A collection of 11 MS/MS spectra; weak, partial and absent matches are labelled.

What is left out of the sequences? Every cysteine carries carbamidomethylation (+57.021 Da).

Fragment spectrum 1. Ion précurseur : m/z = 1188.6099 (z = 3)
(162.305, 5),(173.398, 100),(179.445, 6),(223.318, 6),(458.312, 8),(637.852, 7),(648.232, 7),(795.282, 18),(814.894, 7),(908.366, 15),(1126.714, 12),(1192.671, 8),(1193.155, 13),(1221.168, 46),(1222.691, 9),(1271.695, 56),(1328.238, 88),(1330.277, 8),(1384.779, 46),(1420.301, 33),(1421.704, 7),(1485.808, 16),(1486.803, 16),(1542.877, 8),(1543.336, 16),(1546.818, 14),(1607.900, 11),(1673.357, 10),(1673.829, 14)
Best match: AMM(ox)QDMAILTGGQVISEEVGLKLENTTLDLLGR with an M+1 precursor
Confidence: uncertain
Other possibilities: AM(ox)MQDMAILTGGQVISEEVGLKLENTTLDLLGR with an M+1 precursor, uncertain
Matched peaks (top candidate): 458.312 [y4] | 1542.877 [y14] | 1192.671 [y22++] | 1221.168 [y23++ +G] | 1271.695 [y24++ +T] | 1328.238 [y25++ +L] | 1384.779 [y26++ +I] | 1420.301 [y27++ +A] | 1485.808 [y28++ +M] | 1543.336 [y29++ +D] | 795.282 [b7] | 908.366 [b8 +I]

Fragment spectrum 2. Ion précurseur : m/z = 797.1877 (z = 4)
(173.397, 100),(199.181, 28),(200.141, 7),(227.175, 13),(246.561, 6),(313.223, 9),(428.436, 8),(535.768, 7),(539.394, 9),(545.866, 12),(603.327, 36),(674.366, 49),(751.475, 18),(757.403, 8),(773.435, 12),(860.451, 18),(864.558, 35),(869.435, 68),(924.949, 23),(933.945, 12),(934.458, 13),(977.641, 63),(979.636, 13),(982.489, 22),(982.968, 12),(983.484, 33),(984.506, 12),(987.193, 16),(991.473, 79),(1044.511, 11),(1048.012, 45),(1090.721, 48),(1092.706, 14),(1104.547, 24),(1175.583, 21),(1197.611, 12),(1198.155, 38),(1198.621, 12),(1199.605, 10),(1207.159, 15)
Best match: LLLAKPDLLLLDEPTNHLDAESVAWLER with an M+1 precursor
Confidence: secure
PTMs: none | Formula: C145H234N36O44 | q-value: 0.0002
Matched peaks: 603.327 [y4] | 674.366 [y5 +A] | 773.435 [y6 +V] | 1175.583 [y10] | 869.435 [y15++] | 933.945 [y16++ +E] | 991.473 [y17++ +D] | 1048.012 [y18++ +L] | 1104.547 [y19++ +L] | 227.175 [b2 +LL] | 539.394 [b5 +LAK] | 751.475 [b7 +PD] | 864.558 [b8 +L] | 977.641 [b9 +L] | 1090.721 [b10 +L] | 545.866 [b10++] | 924.949 [y16-H2O++] | 982.968 [y17-NH3++] | 1198.155 [b22-NH3++] | 199.181 [a2] | 200.141 [internal AK] | 313.223 [internal LAK]

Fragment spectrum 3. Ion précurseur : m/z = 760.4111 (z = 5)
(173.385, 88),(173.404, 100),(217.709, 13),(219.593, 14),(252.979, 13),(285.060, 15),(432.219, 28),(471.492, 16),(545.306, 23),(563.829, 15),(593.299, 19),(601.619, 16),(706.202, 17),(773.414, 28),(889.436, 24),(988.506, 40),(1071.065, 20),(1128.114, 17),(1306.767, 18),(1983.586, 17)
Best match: KAMLQDMAVLTGGQVIAEEVGLKLENATLDLLGEAR with an M+1 precursor
Confidence: uncertain
Matched peaks: 432.219 [y4] | 545.306 [y5 +L] | 773.414 [y7 +DL] | 1071.065 [y20++] | 889.436 [b8] | 988.506 [b9 +V] | 1128.114 [b22++] | 593.299 [b11-NH3++]

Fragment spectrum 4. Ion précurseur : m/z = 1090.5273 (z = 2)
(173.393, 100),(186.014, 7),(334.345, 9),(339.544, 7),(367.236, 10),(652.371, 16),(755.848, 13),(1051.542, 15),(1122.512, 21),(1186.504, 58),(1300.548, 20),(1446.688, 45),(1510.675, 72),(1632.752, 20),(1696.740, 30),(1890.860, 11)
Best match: IIGTVGEPINPEAWM(ox)W(diox)YR
Confidence: outside chance
Other possibilities: IIGTVGEPINPEAW(diox)M(ox)WYR, outside chance
Matched peaks (top candidate): 1186.504 [y8] | 1300.548 [y9 +N] | 1510.675 [y11 +PI] | 755.848 [y11++] | 1696.740 [y13 +GE] | 1122.512 [y8-CH4SO] | 1446.688 [y11-CH4SO] | 1632.752 [y13-CH4SO] | 367.236 [b4-H2O] | 652.371 [b7-H2O]

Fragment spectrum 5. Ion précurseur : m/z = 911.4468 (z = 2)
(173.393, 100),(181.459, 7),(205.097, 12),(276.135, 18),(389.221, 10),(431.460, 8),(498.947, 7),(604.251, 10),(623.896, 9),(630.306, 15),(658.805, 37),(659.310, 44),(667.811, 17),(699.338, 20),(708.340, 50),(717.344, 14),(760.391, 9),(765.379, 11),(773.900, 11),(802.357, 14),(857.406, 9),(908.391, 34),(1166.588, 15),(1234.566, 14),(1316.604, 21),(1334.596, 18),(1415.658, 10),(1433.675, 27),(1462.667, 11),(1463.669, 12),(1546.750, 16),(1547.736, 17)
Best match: KTDDVAGDGTTTATVLAW
Confidence: probable
PTMs: none | Formula: C78H124N20O30 | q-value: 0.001
Matched peaks: 205.097 [y1 +W] | 276.135 [y2 +A] | 389.221 [y3 +L] | 630.306 [b6] | 802.357 [b8 +GD] | 1334.596 [b14] | 667.811 [b14++] | 1433.675 [b15 +V] | 717.344 [b15++] | 1546.750 [b16 +L] | 1316.604 [b14-H2O] | 658.805 [b14-H2O++] | 1415.658 [b15-H2O] | 708.340 [b15-H2O++] | 765.379 [b16-NH3++] | 659.310 [b14-H2O++ isotope]

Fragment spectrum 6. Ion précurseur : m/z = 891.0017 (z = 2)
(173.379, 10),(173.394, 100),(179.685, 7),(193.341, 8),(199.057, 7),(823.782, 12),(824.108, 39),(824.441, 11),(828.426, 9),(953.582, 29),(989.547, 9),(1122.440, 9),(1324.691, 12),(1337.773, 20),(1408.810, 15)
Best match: PFQAGDLVPAIELALAR
Confidence: uncertain
Matched peaks: 953.582 [y9] | 1337.773 [y13] | 1408.810 [y14 +A] | 828.426 [b8]

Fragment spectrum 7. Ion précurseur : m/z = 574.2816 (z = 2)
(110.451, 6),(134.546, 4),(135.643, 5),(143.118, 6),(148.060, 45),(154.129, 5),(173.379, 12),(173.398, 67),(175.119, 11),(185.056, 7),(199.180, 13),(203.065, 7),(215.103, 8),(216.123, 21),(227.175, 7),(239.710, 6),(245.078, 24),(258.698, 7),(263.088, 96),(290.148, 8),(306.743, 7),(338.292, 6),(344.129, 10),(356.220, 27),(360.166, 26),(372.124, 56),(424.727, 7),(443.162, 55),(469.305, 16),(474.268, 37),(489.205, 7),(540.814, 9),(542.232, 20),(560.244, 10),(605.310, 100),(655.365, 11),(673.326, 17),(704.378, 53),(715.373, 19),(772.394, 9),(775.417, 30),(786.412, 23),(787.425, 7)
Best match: IIELMDAVDE
Confidence: secure
PTMs: none | Formula: C49H82N10O19S | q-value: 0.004
Matched peaks: 148.060 [y1 +E] | 263.088 [y2 +D] | 227.175 [b2 +II] | 356.220 [b3 +E] | 469.305 [b4 +L] | 715.373 [b6 +MD] | 786.412 [b7 +A] | 245.078 [y2-H2O] | 199.180 [a2] | 489.205 [internal ELMD]

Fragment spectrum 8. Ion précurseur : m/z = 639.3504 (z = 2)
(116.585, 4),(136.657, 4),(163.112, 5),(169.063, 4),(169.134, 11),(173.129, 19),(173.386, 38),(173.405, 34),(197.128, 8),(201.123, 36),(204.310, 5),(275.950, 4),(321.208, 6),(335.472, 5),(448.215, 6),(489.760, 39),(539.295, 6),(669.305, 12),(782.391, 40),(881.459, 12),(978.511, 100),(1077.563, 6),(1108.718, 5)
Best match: SLVPVLCGSAFK
Confidence: probable
PTMs: only the fixed ones | Formula: C58H96N14O16S | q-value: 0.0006
Matched peaks: 669.305 [y6] | 782.391 [y7 +L] | 881.459 [y8 +V] | 978.511 [y9 +P] | 489.760 [y9++] | 539.295 [y10++ +V] | 201.123 [b2 +SL] | 173.129 [a2] | 169.134 [internal VP-CO] | 197.128 [internal VP]

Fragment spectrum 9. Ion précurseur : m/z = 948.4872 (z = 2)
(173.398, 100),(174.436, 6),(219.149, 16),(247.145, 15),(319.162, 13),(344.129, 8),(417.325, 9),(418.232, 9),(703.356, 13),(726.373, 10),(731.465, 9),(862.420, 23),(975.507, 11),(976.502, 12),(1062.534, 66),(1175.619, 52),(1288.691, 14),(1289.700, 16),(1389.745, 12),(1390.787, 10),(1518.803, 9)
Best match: VFMETLLSLTDN(deam)LVDGK
Confidence: probable
PTMs: deamidation on N12 | Formula: C84H138N18O29S | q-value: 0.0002
Matched peaks: 319.162 [y3 +DGK] | 418.232 [y4 +V] | 862.420 [y8] | 975.507 [y9 +L] | 1062.534 [y10 +S] | 1175.619 [y11 +L] | 1288.691 [y12 +L] | 1389.745 [y13 +T] | 1518.803 [y14 +E] | 247.145 [b2 +VF] | 703.356 [b6-H2O] | 219.149 [a2] | 976.502 [y9 isotope] | 1289.700 [y12 isotope]

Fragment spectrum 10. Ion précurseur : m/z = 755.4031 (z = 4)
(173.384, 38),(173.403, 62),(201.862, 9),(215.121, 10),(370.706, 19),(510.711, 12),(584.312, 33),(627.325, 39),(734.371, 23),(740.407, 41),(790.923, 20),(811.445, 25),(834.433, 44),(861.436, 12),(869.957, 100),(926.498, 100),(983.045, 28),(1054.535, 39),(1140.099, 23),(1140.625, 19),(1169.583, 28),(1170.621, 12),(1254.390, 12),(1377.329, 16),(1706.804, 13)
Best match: RANDVAIADQLLASIGQISDIFW(ox)ETKK
Confidence: outside chance
Matched peaks: 1169.583 [y9] | 734.371 [y12++ +GQI] | 790.923 [y13++ +I] | 834.433 [y14++ +S] | 869.957 [y15++ +A] | 926.498 [y16++ +L] | 983.045 [y17++ +L] | 1140.099 [y20++ +ADQ] | 627.325 [b6] | 740.407 [b7 +I] | 370.706 [b7++] | 811.445 [b8 +A] | 1054.535 [b10 +DQ] | 584.312 [b11++ +L] | 861.436 [y15-NH3++]

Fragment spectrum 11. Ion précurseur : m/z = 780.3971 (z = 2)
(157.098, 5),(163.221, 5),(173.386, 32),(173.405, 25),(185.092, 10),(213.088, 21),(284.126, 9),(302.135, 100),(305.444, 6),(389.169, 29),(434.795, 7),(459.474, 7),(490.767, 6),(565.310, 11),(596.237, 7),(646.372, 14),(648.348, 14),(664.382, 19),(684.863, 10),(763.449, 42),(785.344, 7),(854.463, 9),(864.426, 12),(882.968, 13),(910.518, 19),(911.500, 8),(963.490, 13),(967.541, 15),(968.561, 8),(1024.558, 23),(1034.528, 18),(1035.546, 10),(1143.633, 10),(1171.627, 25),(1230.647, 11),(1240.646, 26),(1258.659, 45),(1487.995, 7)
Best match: IGAVHSVVFGGFSPDA
Confidence: secure
PTMs: none | Formula: C72H106N18O21 | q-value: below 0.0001
Matched peaks: 302.135 [y3 +PDA] | 389.169 [y4 +S] | 565.310 [b6] | 664.382 [b7 +V] | 763.449 [b8 +V] | 910.518 [b9 +F] | 967.541 [b10 +G] | 1024.558 [b11 +G] | 1171.627 [b12 +F] | 1258.659 [b13 +S] | 284.126 [y3-H2O] | 646.372 [b7-H2O] | 1240.646 [b13-H2O] | 1143.633 [a12] | 157.098 [internal SP-CO] | 185.092 [internal SP] | 213.088 [internal PD]

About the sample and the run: In terms of species, the sample is from Ferrimicrobium acidiphilum DSM 19497. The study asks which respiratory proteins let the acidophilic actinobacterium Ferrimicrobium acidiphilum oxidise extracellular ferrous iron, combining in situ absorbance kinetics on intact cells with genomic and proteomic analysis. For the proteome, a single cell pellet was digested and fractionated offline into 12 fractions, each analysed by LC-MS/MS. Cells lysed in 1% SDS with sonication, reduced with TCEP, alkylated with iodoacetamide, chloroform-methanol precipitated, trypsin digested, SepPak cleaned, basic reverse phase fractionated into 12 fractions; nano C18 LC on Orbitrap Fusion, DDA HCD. The peptides come from proteins digested with trypsin. Fragment spectra were generated by HCD and measured on Orbitrap Fusion.